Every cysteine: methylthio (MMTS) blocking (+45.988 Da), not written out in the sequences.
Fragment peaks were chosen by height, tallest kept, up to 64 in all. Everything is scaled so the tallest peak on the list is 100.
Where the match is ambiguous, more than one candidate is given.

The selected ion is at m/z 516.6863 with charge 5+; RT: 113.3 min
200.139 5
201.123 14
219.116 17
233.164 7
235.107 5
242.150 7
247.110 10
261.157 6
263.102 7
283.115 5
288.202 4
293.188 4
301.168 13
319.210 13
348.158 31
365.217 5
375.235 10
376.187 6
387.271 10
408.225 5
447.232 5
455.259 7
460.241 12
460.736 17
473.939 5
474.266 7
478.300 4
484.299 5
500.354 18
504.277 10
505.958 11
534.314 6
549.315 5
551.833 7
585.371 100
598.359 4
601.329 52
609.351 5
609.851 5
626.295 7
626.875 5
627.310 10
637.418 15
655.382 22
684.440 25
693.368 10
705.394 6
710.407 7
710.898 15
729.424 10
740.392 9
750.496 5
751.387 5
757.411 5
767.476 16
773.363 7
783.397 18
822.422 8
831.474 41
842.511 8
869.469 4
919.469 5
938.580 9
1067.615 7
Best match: KGSYVGIHSTGFKDFLLKPELSR
P(correct): 90%
Mods: none
Theoretical neutral mass: 2578.3908 Da
Intensity explained: 19%
Protein's organism: Saccharomyces cerevisiae
Marked peaks: 375.235: y3; 504.277: y4; 601.329: y5; 301.168: y5++; 729.424: y6; 365.217: y6++; 842.511: y7; 478.300: y8++; 551.833: y9++; 609.351: y10++; 869.469: y15++; 705.394: b7; 609.851: y10++ isotope

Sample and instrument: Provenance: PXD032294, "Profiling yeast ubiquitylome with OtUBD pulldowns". Source organism: Saccharomyces cerevisiae. Proteins were cut into peptides with trypsin. Spectra from Q Exactive.